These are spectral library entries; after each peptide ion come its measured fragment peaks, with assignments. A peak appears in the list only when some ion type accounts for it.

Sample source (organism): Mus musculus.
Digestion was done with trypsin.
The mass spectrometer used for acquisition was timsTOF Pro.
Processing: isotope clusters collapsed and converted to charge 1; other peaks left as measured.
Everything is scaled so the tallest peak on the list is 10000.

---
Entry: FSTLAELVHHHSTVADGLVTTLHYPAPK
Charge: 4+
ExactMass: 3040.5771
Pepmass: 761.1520
ions:
  2894.521: 9276  # y27
  2798.425: 4789  # b26
  2522.315: 7470  # y23
  2393.267: 3717  # y22
  2280.170: 3077  # y21
  1906.994: 3444  # y18
  1802.874: 4029  # b17
  1769.933: 5384  # y17
  1027.554: 9570  # y9
  936.494: 4151  # y26+++
  926.505: 5495  # y8
  712.377: 10000  # y6
  575.317: 5480  # y5
  514.282: 3446  # y9++
  412.255: 5036  # y4
  318.144: 3081  # b3-H2O
Estimated confidence: firm, 99%

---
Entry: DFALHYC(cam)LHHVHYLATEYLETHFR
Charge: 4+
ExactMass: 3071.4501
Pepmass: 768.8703
ions:
  3072.458: 10000  # p
  2739.323: 1033  # y21
  2626.233: 428  # y20
  2271.045: 621  # b18
  2107.977: 1687  # b17
  1978.929: 745  # b16
  1960.921: 1384  # b16-H2O
  1915.943: 750  # y15
  1877.880: 479  # b15
  1693.760: 681  # b13
  1679.825: 572  # y13
  1393.652: 753  # b11
  965.484: 1004  # y7
  802.417: 2086  # y6
  689.335: 3521  # y5
  560.291: 2057  # y4
  459.242: 912  # y3
  334.139: 462  # b3
Estimated confidence: firm, 99%